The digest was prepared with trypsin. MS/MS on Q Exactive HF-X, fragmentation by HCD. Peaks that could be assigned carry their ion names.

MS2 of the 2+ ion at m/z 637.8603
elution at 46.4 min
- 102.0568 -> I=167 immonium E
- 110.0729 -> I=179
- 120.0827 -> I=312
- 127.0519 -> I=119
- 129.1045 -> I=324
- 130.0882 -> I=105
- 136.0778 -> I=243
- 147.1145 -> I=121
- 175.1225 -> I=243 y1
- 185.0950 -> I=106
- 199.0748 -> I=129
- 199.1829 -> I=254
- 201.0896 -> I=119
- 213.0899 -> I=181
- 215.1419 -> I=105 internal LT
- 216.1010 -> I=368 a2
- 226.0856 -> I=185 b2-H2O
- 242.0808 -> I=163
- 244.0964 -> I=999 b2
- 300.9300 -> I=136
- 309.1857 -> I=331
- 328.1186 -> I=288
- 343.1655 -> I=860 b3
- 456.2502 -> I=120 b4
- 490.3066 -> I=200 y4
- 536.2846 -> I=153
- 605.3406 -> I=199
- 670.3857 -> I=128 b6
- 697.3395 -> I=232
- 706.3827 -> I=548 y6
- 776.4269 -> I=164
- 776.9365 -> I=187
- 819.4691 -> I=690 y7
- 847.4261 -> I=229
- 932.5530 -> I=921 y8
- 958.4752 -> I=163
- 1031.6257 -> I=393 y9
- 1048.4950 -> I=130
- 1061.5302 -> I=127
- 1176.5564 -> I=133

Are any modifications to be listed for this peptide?
No modifications to list.

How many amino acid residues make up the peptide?
Residues: 11.

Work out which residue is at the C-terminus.
Residue: arginine (R).

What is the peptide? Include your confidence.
{"NEVLLTDTTLR": "almost certain"}

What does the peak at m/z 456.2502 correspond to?
The peak at m/z 456.2502 is b4: the first 4 residues (NEVL), charge 1+.

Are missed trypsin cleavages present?
Missed cleavages: none.

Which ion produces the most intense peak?
m/z 244.0964 represents b2, namely the first 2 residues (NE), charge 1+.

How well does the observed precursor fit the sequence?
Error +14.3 ppm vs. calculated m/z 637.8512.